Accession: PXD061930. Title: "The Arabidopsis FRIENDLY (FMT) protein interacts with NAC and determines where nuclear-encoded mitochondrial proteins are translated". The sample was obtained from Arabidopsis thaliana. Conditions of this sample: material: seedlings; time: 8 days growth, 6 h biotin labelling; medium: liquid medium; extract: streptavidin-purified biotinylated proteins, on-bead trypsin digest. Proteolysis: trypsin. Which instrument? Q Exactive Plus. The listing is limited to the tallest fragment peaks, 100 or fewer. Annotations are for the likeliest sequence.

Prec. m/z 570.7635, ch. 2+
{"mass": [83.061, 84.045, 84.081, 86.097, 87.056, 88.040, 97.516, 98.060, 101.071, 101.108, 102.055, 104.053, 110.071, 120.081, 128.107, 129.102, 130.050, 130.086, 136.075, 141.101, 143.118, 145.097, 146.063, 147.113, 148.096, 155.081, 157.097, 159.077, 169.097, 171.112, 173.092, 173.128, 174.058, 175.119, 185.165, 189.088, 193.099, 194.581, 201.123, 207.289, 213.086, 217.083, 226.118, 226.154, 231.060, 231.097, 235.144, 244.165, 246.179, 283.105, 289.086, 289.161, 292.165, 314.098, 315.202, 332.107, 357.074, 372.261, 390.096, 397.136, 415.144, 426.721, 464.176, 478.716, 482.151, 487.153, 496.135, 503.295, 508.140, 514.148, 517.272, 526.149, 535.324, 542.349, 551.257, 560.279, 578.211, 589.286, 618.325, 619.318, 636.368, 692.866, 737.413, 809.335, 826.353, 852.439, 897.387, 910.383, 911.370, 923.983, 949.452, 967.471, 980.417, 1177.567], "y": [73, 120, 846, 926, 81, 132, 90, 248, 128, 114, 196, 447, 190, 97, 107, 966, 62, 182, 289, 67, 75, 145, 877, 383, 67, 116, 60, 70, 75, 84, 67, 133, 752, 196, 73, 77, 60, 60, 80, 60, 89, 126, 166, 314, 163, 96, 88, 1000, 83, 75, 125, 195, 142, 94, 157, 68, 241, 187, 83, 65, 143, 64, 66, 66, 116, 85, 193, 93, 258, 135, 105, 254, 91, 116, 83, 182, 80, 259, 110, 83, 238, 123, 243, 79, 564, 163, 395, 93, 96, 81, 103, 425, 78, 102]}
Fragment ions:
ion	m/z
y1	147.113
y2	244.165
y3	372.261
y4	535.324
y5	636.368
y6	737.413
y7	852.439
y7(2+)	426.721
y8	967.471
b1	174.058
b2	289.086
y1-H2O	129.102
y1-NH3	130.086
y2-H2O	226.154
y8-H2O	949.452
b4-H2O	487.153
a1	146.063
internal DDT-H2O	314.098
internal DDT	332.107
K-NH3 immonium	84.081
D immonium	88.040
K immonium	101.108
M immonium	104.053
Y immonium	136.075
Rank 1: [Acetyl]-MDDTTYKPK [high]
Modifications: acetylation on the N-terminus; Bond coverage: 8 of 8; Source protein: Trifunctional UDP-glucose 4,6-dehydratase/UDP-4-keto-6-deoxy-D-glucose 3,5-epimerase/UDP-4-keto-L-rhamnose-reductase RHM2 (RHM2, Q9LPG6); Species: Arabidopsis thaliana; Neutral mass: 1139.512 Da; Order not shown by the fragments: none